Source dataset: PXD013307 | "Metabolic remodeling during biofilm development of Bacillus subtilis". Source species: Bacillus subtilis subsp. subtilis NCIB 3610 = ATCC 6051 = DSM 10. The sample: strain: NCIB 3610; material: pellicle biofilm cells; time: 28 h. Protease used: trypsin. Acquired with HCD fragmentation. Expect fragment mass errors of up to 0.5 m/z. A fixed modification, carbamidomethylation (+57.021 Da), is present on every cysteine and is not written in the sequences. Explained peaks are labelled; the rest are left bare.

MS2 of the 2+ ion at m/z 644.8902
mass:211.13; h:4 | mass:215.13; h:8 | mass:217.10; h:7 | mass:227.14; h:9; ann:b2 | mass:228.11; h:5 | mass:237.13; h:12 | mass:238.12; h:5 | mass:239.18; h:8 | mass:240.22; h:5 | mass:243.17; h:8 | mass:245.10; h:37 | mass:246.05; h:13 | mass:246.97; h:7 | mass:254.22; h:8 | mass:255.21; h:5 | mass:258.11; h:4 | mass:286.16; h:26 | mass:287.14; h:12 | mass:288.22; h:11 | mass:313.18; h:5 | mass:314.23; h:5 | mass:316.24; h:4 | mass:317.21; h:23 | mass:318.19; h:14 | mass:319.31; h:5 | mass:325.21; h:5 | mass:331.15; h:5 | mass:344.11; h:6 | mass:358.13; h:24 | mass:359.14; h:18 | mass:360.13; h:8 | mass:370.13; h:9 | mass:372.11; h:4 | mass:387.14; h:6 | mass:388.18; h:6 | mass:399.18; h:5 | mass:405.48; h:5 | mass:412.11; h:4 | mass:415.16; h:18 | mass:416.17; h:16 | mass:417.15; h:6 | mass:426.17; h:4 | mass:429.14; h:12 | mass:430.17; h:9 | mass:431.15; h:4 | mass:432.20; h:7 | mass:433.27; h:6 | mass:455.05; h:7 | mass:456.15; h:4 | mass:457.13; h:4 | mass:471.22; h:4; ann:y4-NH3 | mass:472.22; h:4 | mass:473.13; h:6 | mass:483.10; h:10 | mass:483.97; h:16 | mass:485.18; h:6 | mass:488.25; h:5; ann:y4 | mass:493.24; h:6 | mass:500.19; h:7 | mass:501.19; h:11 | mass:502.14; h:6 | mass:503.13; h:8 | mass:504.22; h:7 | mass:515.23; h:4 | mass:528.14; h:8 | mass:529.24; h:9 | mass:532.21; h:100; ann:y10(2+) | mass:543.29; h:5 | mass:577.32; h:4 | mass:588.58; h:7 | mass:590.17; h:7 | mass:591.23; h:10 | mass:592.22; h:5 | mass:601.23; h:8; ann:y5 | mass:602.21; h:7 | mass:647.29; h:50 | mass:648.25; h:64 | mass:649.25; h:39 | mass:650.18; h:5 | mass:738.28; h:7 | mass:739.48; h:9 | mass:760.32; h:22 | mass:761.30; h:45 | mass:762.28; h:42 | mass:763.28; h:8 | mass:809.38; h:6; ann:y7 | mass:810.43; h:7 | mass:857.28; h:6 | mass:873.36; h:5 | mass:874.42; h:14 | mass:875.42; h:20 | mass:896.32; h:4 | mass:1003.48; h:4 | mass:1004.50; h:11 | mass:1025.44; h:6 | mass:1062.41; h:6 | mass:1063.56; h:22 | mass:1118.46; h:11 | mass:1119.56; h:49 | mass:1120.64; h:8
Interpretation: ILPGVAHLELAR
Confidence in the match: 0.90
Other contenders: nothing close
PTMs: none | Theoretical neutral mass: 1287.7663 Da | Species: Bacillus subtilis | Precursor neutral mass: 1287.766 Da | Residues whose order the peaks leave open: P3-V5, A6-H7, E9-R12